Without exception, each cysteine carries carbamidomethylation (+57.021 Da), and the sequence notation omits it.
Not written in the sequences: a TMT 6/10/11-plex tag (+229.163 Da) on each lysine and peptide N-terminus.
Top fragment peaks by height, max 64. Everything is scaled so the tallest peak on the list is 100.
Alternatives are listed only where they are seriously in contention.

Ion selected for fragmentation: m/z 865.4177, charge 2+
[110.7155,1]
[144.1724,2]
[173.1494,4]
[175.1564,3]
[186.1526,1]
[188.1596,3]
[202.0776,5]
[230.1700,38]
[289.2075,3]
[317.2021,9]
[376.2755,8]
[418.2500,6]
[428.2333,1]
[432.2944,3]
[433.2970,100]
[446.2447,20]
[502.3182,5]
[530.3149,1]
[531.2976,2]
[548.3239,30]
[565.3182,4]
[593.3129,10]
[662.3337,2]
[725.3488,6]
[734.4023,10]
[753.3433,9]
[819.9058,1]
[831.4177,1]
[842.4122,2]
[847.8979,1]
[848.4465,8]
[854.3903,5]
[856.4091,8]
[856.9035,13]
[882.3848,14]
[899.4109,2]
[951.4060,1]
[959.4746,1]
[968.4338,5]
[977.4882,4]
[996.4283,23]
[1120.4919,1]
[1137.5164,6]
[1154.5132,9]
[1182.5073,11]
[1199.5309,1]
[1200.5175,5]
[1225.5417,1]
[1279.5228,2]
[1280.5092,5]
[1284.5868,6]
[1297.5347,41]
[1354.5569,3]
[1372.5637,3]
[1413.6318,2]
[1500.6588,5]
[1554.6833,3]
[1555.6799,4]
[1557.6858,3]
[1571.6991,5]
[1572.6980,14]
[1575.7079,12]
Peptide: SEFCENWN(+0.98)GK
How sure: very strong
Modified residues: deamidation on N8
Elemental formula: C70[13C]8H114N16[15N]2O24S
Mass error: +1.5 ppm
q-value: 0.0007
Assigned peaks:
230.17,cleaved tag
289.21,a1
317.20,b1
376.28,y1
418.25,a2
428.23,b2-H2O
433.30,y2
446.24,b2
530.31,y3-H2O
531.30,y3-NH3
548.32,y3
565.32,a3
593.31,b3
725.35,a4
734.40,y4
753.34,b4
831.42,y5-NH3
848.45,y5
854.39,a5
856.41,parent-H2O²⁺
856.90,parent-NH3²⁺
882.38,b5
959.47,y6-H2O
968.43,a6
977.49,y6
996.43,b6
1120.49,y7-NH3
1137.52,y7
1154.51,a7
1182.51,b7
1279.52,b8-H2O
1280.51,b8-NH3
1284.59,y8
1297.53,b8
1354.56,b9
1413.63,y9

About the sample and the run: Sample source (organism): Chryseobacterium sp. P567. Recorded for this sample: strain: WX1; material: cells; time: 24 h; medium: doxycycline degradation medium. Digestion enzyme: trypsin. Fragment spectra were generated by HCD and measured on Orbitrap Exploris 480.